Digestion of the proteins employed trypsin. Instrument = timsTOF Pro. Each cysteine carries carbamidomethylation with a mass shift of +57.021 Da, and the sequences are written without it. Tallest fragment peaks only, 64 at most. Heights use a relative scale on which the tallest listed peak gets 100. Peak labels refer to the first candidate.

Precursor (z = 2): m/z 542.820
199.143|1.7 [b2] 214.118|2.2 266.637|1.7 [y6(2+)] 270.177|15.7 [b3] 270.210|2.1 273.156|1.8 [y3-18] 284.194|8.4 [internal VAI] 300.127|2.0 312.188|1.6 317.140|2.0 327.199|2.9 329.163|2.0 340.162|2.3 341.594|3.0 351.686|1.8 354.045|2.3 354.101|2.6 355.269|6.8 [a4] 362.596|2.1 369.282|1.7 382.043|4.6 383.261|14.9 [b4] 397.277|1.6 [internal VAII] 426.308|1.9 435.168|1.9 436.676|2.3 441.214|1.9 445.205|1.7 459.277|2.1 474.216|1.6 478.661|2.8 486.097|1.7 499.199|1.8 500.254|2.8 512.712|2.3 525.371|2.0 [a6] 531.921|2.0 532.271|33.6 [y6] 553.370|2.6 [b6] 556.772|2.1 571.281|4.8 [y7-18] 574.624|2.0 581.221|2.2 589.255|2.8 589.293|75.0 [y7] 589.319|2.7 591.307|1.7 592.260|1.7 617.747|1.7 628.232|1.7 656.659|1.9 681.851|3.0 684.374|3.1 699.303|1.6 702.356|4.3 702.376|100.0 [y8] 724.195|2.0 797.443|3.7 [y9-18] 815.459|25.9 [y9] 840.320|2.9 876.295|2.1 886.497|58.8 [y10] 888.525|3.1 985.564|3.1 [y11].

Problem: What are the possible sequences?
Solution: VVAIIGPSGSGK
ID confidence: 99%